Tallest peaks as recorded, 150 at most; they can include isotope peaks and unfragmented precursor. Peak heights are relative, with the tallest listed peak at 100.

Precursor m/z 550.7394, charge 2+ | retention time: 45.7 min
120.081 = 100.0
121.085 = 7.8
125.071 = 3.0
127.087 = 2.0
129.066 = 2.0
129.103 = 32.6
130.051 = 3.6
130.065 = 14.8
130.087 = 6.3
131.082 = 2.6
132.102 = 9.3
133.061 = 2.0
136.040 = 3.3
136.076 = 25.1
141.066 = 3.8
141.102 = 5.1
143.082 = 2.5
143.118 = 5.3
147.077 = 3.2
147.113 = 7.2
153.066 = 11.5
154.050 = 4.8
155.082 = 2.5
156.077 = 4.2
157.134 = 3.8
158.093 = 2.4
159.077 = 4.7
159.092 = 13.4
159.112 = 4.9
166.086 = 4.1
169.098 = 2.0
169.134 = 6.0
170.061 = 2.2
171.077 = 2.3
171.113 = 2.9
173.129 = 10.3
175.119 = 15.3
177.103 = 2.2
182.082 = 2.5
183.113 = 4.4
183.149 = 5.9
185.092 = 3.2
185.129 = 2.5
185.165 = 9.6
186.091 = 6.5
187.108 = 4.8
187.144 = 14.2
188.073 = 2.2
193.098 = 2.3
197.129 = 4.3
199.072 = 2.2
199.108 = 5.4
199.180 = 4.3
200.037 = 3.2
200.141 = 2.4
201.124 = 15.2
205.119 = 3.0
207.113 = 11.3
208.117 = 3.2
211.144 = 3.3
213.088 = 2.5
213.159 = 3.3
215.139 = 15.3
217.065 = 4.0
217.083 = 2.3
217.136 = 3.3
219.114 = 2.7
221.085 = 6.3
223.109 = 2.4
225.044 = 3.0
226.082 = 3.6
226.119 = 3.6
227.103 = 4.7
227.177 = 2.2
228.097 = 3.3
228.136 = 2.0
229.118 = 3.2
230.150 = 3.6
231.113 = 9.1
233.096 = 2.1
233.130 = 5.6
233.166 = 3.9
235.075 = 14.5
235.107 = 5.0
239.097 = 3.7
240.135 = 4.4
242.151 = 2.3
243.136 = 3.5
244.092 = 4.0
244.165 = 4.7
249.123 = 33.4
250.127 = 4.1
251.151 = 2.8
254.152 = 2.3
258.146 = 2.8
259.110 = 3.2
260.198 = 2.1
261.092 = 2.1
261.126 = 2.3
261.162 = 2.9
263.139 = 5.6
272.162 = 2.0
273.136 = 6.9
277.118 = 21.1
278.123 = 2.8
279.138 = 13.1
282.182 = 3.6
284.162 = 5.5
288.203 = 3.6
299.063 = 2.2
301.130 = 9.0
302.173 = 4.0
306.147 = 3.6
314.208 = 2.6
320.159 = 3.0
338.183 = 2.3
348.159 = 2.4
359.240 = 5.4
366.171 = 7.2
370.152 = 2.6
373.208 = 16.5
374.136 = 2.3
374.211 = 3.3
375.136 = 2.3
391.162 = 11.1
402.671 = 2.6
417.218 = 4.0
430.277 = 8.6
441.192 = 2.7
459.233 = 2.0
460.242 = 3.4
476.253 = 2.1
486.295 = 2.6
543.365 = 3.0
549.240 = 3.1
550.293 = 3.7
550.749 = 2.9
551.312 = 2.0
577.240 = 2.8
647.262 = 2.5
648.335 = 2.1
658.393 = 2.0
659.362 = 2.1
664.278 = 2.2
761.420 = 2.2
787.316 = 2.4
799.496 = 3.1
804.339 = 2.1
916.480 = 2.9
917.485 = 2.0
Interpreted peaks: 120.08 is imm. F | 121.09 is imm. F isotope | 132.10 is y1+ | 159.09 is imm. W | 215.14 is y2-CH4SO+ | 249.12 is a2+ | 250.13 is a2+ isotope | 259.11 is b2-H2O+ | 261.13 is y2-H2O+ | 277.12 is b2+ | 278.12 is b2+ isotope | 279.14 is y2+ | 302.17 is y3-CH4SO+ | 348.16 is y3-H2O+ | 366.17 is y3+ | 373.21 is y4-CH4SO+ | 374.14 is b3-NH3+ | 374.21 is y4-CH4SO+ isotope | 391.16 is b3+ | 460.24 is y5-CH4SO+ | 577.24 is b4+ | 664.28 is b5+ | 804.34 is b7-H2O+
Best match: FENWSASM(ox)I - leaning
Measured neutral mass: 1099.464 Da

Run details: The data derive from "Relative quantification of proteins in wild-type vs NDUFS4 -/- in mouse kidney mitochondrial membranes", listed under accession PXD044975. The sample comes from Mus musculus. Experimental condition: material: kidney mitochondrial membranes; genotype: Ndufs4 knockout (-/-); health: Leigh syndrome model; time: age 4-5 weeks. Protein cleavage by trypsin. Instrument: Q Exactive HF, HCD.